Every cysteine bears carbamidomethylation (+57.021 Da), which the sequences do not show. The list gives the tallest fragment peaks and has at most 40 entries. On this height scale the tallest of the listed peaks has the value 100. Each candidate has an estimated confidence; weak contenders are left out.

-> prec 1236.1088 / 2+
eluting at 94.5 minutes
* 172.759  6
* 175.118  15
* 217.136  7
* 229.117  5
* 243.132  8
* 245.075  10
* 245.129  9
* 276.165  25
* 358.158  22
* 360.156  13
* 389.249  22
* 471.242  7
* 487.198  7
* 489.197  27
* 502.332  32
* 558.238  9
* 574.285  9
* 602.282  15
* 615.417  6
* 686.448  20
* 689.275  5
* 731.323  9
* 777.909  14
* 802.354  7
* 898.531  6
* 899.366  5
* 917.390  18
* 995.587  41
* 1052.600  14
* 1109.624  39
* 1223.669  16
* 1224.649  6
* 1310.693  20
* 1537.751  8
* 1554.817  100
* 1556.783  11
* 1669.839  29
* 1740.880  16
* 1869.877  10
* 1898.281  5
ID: MLDELEADPFSNGGPPDAILLTR (99%)
Formula: C108H171N27O37S | Error: -0.8 ppm | Share of listed intensity explained: 91% | Bond coverage: 19 of 22 | Organism: Marchantia polymorpha
Interpreted peaks:
175.12  y1
276.17  y2
389.25  y3
502.33  y4
615.42  y5
686.45  y6
898.53  y8
995.59  y9
1052.60  y10
1109.62  y11
1223.67  y12
1310.69  y13
1554.82  y15
777.91  y15 2+
1669.84  y16
1740.88  y17
245.13  b2
360.16  b3
489.20  b4
602.28  b5
731.32  b6
802.35  b7
917.39  b8
899.37  b8-H2O
217.14  a2
574.29  a5
229.12  int(LD)
243.13  int(EL)
245.08  int(DE)
358.16  int(LDE)
471.24  int(LDEL)
487.20  int(DELE)

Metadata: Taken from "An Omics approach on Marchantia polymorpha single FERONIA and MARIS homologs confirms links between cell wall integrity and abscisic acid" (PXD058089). The sample analysed here came from Marchantia polymorpha. Recorded for this sample: run type: fraction series; material: thallus with rhizoids; pooled conditions: Tak-1, Tak-2, Mpfer-1, Mpmri-1; extract: strong cation exchange fractionation; fraction: SCX fraction 6. Enzymatic digestion was performed using trypsin. The mass spectrometer used was Q Exactive Plus, with HCD as the fragmentation method.